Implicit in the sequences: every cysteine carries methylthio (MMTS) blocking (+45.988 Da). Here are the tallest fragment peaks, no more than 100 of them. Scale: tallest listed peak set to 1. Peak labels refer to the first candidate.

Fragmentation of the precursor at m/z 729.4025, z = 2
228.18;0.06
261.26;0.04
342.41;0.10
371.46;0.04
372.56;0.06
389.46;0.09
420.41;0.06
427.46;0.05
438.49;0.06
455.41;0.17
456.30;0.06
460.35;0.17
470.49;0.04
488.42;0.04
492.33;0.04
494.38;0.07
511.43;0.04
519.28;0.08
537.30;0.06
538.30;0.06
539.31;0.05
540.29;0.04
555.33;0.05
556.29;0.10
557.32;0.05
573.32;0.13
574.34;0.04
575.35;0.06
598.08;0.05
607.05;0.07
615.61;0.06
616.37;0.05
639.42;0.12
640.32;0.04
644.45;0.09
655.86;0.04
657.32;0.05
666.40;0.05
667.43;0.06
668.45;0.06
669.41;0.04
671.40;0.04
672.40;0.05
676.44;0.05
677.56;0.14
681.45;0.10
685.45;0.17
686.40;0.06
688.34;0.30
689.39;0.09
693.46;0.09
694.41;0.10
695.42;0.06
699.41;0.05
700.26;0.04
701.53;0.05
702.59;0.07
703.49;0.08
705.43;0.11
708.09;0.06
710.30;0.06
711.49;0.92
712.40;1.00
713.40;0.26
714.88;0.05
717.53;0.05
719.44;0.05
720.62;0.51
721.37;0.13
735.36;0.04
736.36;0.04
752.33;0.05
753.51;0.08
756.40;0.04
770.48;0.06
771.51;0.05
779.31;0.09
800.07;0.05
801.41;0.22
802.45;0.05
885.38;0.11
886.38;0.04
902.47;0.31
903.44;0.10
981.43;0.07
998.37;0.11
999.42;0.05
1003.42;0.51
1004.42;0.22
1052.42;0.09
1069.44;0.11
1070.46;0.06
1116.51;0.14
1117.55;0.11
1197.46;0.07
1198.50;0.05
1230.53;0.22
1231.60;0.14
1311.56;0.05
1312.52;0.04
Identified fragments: 261.26 is y2+ | 460.35 is y4+ | 573.32 is y5+ | 688.34 is y6+ | 801.41 is y7+ | 902.47 is y8+ | 1003.42 is y9+ | 1116.51 is y10+ | 1230.53 is y11+ | 228.18 is b2+ | 455.41 is b4+ | 556.29 is b5+ | 657.32 is b6+ | 770.48 is b7+ | 885.38 is b8+ | 998.37 is b9+ | 1069.44 is b10+ | 1311.56 is b12+ | 555.33 is y5-H2O+ | 671.40 is y6-NH3+ | 639.42 is b6-H2O+ | 752.33 is b7-H2O+ | 753.51 is b7-NH3+ | 981.43 is b9-NH3+ | 1052.42 is b10-NH3+ | 720.62 is prec-H2O++ | 456.30 is b4+ isotope | 557.32 is b5+ isotope | 574.34 is y5+ isotope | 689.39 is y6+ isotope | 802.45 is y7+ isotope | 886.38 is b8+ isotope | 903.44 is y8+ isotope | 999.42 is b9+ isotope | 1004.42 is y9+ isotope | 1070.46 is b10+ isotope | 1117.55 is y10+ isotope | 1231.60 is y11+ isotope | 1312.52 is b12+ isotope
Top candidate: NLNLTTLDLAQNK
Confidence: 0.99
Modified residues: none
Molecular formula: C62H108N18O22
Theoretical neutral mass: 1456.7886 Da
Precursor mass error: +1.3 ppm
Intensity explained: 46%
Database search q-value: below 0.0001
Protein match: Dynein axonemal assembly factor 1 homolog (BEMITA_LOCUS11245, A0A9P0CFT5)
Protein's organism: Bemisia tabaci
Order not fixed by the main ion series: N1-L2

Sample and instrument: The material is from Bemisia tabaci. Adults ground in liquid nitrogen, TCA-acetone precipitation, urea solubilisation, DTT reduction, MMTS blocking, trypsin digestion, SPE desalting; nanoLC C18 on LTQ Orbitrap Velos, top-10 DDA, triplicate injections with blanks. Recorded for this sample: material: whole adult insects; medium: cotton seedlings. Digestion enzyme: trypsin. Instrument | LTQ Orbitrap Velos. Fragment masses are of low resolution, good to about 0.5 m/z.